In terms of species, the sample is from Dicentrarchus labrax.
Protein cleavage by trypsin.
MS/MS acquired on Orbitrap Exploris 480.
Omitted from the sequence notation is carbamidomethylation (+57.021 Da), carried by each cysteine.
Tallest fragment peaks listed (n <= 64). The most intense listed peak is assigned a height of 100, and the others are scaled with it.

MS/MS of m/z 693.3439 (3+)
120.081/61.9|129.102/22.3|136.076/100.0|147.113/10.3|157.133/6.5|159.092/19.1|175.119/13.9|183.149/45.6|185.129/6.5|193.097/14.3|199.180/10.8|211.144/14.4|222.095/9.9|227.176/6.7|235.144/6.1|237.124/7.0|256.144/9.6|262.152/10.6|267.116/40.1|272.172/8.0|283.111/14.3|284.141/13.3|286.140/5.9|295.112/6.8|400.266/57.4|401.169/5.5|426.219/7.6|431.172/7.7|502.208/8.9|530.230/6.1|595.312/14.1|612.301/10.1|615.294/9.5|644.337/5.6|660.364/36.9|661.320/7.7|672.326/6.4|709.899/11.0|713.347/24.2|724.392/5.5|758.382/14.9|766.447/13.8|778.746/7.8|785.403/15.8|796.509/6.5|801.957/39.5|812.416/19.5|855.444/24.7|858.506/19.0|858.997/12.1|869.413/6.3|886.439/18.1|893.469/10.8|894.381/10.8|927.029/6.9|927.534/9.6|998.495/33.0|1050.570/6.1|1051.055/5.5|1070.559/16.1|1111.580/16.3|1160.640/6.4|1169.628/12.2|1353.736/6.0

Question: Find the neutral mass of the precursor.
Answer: Neutral mass = 3 × (m/z − 1.00728) = 2077.010 Da.

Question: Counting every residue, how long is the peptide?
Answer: It has 17 residues.

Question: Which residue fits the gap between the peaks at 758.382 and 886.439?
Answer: The spacing of 128.057 matches glutamine (Q), whose residue mass is 128.059.

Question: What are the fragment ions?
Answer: 129.102 (y1-H2O) | 136.076 (imm. Y) | 147.113 (y1) | 159.092 (imm. W) | 267.116 (a2) | 295.112 (b2) | 400.266 (y3) | 431.172 (int(PWM(+15.99))) | 502.208 (int(PWM(+15.99)A)) | 595.312 (y15 3+) | 615.294 (int(PWM(+15.99)AL)) | 644.337 (y5) | 758.382 (y6) | 869.413 (y7-NH3) | 886.439 (y7) | 1070.559 (y9) | 1169.628 (y10)

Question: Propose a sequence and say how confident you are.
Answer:
#1 MYPWM(+15.99)ALVAIQNEDPRK (prob. 0.98)